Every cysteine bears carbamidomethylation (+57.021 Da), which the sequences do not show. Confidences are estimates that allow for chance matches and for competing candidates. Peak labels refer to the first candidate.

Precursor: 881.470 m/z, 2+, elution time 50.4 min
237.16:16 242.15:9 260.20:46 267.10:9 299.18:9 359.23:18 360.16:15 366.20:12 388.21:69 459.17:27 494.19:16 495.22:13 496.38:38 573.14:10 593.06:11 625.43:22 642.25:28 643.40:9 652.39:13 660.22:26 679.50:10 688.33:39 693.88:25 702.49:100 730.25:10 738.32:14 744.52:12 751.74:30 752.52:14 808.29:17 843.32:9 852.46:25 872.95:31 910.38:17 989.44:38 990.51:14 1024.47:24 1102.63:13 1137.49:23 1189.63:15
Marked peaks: 260.20 = y2 +LK; 359.23 = y3 +V; 496.38 = y4 +H; 625.43 = y5 +E; 738.32 = y6 +I; 852.46 = y7 +N; 989.44 = y8 +H; 1102.63 = y9 +L; 1189.63 = y10 +S; 652.39 = y11^2 +N; 688.33 = y12^2 +A; 744.52 = y13^2 +L; 388.21 = b3 +[-17.0265]-QYL; 459.17 = b4 +A; 573.14 = b5 +N; 660.22 = b6 +S; 910.38 = b8 +LH; 1024.47 = b9 +N; 1137.49 = b10 +I; 702.49 = b12^2 +EH; 751.74 = b13^2 +V; 242.15 = y2-H2O; 642.25 = b6-H2O; 643.40 = b6-H2O M+1; 990.51 = y8 M+1
Possible identities:
- [-17.0265]-QYLANSLHNIEHVLK (confidence 99%)
Modified residues: cyclisation to pyroglutamate on the N-terminus; Theoretical neutral mass: 1760.9210 Da; Explained intensity: 76%; Bonds covered: 12 of 14; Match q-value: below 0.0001; From protein: SPbeta prophage-derived glycosyltransferase SunS (sunS, O31986); Protein's organism: Bacillus subtilis; Residues the ladder does not order: Q1-Y2, L14-K15

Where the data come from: Biological source: Bacillus subtilis subsp. subtilis NCIB 3610 = ATCC 6051 = DSM 10. Conditions of this sample: strain: NCIB 3610; material: pellicle biofilm cells; time: 28 h. Protein cleavage by trypsin. Fragmentation was carried out by HCD. Fragment m/z values are accurate only to about 0.5.